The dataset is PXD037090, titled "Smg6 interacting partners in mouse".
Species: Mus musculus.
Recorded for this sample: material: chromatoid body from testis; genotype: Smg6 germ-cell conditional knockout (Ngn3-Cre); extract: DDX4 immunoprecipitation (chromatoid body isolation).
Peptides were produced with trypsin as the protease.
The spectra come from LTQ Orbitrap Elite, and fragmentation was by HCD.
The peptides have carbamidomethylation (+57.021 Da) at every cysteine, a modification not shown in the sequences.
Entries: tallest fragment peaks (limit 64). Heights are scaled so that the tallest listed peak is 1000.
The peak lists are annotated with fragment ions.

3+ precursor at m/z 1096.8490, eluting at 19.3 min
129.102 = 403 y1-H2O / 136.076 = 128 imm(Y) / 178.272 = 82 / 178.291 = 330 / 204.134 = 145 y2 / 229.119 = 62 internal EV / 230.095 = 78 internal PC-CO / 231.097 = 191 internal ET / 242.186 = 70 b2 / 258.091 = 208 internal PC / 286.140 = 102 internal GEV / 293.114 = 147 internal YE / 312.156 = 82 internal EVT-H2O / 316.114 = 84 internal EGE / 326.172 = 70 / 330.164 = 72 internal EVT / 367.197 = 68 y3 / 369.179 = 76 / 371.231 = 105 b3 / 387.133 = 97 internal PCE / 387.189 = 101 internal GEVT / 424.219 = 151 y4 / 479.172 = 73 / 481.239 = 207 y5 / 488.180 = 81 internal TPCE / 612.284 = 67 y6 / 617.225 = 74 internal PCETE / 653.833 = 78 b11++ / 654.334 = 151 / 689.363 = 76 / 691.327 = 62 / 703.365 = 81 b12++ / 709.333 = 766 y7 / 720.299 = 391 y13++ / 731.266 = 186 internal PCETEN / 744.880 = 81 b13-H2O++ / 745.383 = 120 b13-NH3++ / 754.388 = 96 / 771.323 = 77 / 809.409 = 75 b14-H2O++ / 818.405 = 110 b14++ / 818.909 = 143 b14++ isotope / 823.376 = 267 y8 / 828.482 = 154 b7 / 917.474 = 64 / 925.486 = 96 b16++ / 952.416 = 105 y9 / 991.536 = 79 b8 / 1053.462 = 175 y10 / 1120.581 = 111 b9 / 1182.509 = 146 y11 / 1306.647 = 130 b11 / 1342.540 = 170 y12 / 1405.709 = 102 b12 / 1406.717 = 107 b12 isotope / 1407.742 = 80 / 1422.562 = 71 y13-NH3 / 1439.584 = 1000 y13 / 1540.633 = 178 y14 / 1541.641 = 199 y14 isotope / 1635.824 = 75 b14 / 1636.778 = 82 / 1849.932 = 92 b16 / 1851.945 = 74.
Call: IKETKEVYEGEVTELTPCETENPMGGYGK
Confidence: very high
Error: +1.2 ppm | Intensity explained: 85% | Bond coverage: 21 of 28 | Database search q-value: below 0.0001 | Protein's organism: Mus musculus | Precursor neutral mass: 3287.525 Da